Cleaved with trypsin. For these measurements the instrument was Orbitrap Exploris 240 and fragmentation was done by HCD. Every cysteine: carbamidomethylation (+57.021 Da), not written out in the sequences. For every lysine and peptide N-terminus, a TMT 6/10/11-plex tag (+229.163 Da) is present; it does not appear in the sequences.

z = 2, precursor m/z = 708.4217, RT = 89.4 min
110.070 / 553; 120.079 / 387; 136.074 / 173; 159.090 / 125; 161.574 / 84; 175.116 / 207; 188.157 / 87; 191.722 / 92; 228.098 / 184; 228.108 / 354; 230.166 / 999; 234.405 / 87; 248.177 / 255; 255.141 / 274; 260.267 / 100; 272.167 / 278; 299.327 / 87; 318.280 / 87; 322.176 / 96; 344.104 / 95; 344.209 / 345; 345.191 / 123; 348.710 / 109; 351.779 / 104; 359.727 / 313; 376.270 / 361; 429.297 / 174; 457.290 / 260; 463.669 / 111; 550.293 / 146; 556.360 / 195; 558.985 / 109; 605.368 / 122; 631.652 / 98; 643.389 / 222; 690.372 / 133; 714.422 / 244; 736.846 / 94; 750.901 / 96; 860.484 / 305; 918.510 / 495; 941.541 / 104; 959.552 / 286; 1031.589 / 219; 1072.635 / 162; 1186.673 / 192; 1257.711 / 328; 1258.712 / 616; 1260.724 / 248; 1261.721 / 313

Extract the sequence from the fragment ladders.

The precursor ion (m/z 708.4217, charge 2+) has a neutral mass of 1414.829 Da.

y ions, from the C-terminus, starting at water plus a proton (19.018):
y1 175.116: +156.098 = R
y2 272.167: +97.051 = P
y? 860.484: +588.317 = a gap that this step does not resolve
y? 959.552: +99.068 = V
y? 1072.635: +113.083 = L/I
Last y ion to MH+: 343.20 = N with the terminal +229.16

From a start of one proton (1.007), the b ions read from the N-terminal end:
b1 344.209: +343.202 = N with the terminal +229.16
b2 457.290: +113.081 = L/I
b3 556.360: +99.070 = V
b4 643.389: +87.029 = S
b5 714.422: +71.033 = A
b7 918.510: +204.088 = perhaps F + G (order unknown)
b8 1031.589: +113.079 = L/I
From: last b ion; to: whole peptide (MH+ - H2O); difference: 366.24 = a gap that this step does not resolve

b 1031.589 plus y 272.167 differs from the neutral mass plus two protons by 113.09 = L/I

Partial sequence: NLVSA<gap 204.088>LLPR. Leu and Ile weigh the same, so both are written L.

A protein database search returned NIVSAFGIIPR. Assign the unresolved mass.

- FG: calculated 204.090, observed 204.088
The whole peptide comes to 1414.850 Da, against 1414.829 measured.

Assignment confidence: firm, 99%
Marked peaks: whole tag at 230.166 | b7 at 918.510 | imm F at 120.079 | b1 at 344.209 | y8 at 860.484 | y9 at 959.552 | y2 at 272.167 | y2-NH3 at 255.141 | b2 at 457.290 | b5 at 714.422 | b4 at 643.389 | b8 at 1031.589 | y1 at 175.116 | b3 at 556.360 | a2 at 429.297 | y10 at 1072.635 | y9-H2O at 941.541